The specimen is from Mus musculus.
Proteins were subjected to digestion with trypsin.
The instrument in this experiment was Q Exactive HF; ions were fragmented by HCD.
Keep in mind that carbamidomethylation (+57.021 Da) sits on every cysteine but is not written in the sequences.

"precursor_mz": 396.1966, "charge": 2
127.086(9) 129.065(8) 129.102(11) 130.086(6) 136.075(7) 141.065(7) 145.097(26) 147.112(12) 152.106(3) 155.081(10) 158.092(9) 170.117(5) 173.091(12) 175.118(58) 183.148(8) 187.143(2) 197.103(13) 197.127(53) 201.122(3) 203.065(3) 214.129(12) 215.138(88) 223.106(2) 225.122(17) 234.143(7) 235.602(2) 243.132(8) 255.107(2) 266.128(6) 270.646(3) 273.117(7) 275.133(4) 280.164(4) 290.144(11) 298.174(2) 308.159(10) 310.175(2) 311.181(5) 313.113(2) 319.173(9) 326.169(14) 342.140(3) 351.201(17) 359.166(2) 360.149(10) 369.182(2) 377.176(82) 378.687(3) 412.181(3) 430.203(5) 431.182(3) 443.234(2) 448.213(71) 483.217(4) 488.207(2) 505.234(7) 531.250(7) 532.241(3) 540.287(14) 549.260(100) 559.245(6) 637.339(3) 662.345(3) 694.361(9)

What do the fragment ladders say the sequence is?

A precursor at m/z 396.1966 with charge 2+ means a neutral mass of 790.379 Da.

y ladder, read from the C-terminal end, beginning with water plus a proton (19.018):
y1 175.118: +156.100 = R
y2 290.144: +115.026 = D
y3 377.176: +87.032 = S
y4 448.213: +71.037 = A
y5 549.260: +101.047 = T
y6 662.345: +113.085 = L/I
Between the last y ion and the whole peptide (MH+): 129.04 = E

The peptide matched here is ELTASDR; its mass is calculated as 790.382 Da. The steps do not tell L from I, so the letters chosen there are not shown by the ladders.

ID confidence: 99%
Ions assigned: 145.10 (internal-TA-CO), 155.08 (internal-TA-H2O), 158.09 (y1-NH3), 173.09 (internal-TA), 175.12 (y1), 203.07 (internal-SD), 215.14 (a2), 225.12 (b2-H2O), 243.13 (b2), 266.13 (y5-H2O^2+), 273.12 (y2-NH3), 275.13 (y5^2+), 290.14 (y2), 326.17 (b3-H2O), 359.17 (y3-H2O), 360.15 (y3-NH3), 377.18 (y3), 430.20 (y4-H2O), 431.18 (y4-NH3), 448.21 (y4), 531.25 (y5-H2O), 549.26 (y5), 662.35 (y6)